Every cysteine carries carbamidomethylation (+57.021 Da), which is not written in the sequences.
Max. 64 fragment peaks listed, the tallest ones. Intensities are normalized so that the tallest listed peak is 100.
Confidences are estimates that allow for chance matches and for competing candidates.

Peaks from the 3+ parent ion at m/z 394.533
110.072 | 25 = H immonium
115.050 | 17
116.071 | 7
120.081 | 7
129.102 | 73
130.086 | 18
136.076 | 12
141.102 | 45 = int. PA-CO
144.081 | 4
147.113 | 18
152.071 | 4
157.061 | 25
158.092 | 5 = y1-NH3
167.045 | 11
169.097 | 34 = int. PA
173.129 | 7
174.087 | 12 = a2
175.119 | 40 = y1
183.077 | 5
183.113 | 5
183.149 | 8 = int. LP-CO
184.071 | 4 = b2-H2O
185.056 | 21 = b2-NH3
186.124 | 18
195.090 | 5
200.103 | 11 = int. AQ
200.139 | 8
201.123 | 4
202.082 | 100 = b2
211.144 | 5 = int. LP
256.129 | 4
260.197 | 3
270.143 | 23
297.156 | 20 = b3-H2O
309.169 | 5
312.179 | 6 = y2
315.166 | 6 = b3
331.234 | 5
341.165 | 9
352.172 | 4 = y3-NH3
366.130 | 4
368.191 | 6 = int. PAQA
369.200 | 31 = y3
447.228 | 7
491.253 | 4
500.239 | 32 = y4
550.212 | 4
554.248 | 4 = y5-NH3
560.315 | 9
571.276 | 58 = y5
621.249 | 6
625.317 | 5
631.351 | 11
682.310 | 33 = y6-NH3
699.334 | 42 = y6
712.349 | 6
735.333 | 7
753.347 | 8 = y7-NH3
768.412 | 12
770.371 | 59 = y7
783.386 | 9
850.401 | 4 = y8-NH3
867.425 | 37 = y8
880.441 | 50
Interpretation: SNLPAQAMGHR (near certain)
Modified residues: none
Formula: C48H80N18O15S
Monoisotopic mass: 1180.5771 Da
Intensity explained: 60%
Bonds covered: 9 of 10
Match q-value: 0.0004
Species: Spodoptera frugiperda
Neutral mass: 1180.577 Da

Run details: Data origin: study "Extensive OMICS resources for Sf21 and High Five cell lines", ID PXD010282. Organisms in this study: Spodoptera frugiperda and Trichoplusia ni. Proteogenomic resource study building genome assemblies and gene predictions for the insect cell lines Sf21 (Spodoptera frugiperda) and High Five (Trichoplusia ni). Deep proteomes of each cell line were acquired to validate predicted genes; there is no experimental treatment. Experimental condition: strain: Sf21; material: cells; extract: tryptic peptides, high pH reversed-phase prefractionated; method: MaxQuant Andromeda peak list, HCD FTMS. The sample was digested using trypsin. Processing: isotope clusters collapsed and converted to charge 1; other peaks left as measured.